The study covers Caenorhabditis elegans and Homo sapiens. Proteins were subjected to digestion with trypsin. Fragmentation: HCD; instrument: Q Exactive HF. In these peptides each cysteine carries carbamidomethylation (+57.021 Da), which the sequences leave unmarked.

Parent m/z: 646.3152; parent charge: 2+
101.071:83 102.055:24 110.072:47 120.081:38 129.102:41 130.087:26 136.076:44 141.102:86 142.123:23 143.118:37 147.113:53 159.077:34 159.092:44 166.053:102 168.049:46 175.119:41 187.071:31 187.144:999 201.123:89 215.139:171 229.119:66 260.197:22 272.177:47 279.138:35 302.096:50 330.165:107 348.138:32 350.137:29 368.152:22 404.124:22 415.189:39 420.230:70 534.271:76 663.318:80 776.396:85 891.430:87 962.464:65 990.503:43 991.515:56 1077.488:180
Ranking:
* TLDADIENCLK | 99%
Molecular formula: C53H90N14O21S
Precursor error: +2.5 ppm
Intensity explained: 73%
From protein: 26S proteasome regulatory subunit 7 (rpt-1, Q18787)
Residues the ladder does not order: T1-L2
Annotated peaks: y1 +K at 147.113, y2 +L at 260.197, y3 +C at 420.230, y4 +N at 534.271, y5 +E at 663.318, y6 +I at 776.396, y7 +D at 891.430, y8 +A at 962.464, y9 +D at 1077.488, b2 +TL at 215.139, b3 +D at 330.165, y1-H2O at 129.102, y1-NH3 at 130.087, a2 at 187.144, internal-DA-CO at 159.077, internal-DA at 187.071, internal-LD-CO at 201.123, internal-LD at 229.119, internal-DAD at 302.096, internal-ENC at 404.124, immonium E at 102.055